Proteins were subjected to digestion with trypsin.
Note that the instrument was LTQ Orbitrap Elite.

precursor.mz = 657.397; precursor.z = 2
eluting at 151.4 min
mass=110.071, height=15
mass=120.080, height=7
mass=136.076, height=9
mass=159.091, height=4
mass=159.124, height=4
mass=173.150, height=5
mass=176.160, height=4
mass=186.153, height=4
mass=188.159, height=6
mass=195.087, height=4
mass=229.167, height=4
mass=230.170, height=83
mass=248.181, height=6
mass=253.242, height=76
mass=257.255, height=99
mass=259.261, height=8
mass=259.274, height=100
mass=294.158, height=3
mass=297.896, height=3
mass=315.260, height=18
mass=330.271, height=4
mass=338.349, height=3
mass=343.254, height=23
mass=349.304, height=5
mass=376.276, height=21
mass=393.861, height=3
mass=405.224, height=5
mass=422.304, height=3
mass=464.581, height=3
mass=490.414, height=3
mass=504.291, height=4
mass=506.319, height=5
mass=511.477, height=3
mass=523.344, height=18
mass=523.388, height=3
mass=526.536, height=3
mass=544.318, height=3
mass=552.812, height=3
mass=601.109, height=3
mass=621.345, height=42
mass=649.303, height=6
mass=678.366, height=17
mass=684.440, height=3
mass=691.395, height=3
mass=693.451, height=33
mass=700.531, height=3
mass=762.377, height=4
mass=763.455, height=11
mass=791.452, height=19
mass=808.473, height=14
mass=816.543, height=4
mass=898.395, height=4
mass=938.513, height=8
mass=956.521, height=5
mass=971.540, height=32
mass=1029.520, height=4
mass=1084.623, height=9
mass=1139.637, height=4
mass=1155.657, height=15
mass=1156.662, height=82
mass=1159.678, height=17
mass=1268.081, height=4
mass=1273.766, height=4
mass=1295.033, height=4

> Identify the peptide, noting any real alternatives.
[TMT6plex]-LYDGLFK[TMT6plex]
Estimated probability: 99%
Alternative assignments: none found

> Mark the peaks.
{"230.170": "whole tag", "621.345": "b3", "693.451": "y4", "971.540": "y6", "343.254": "b1", "376.276": "y1", "791.452": "b5", "523.344": "y2", "315.260": "a1", "678.366": "b4", "808.473": "y5", "763.455": "a5", "136.076": "imm. Y", "938.513": "b6", "120.080": "imm. F", "506.319": "b2"}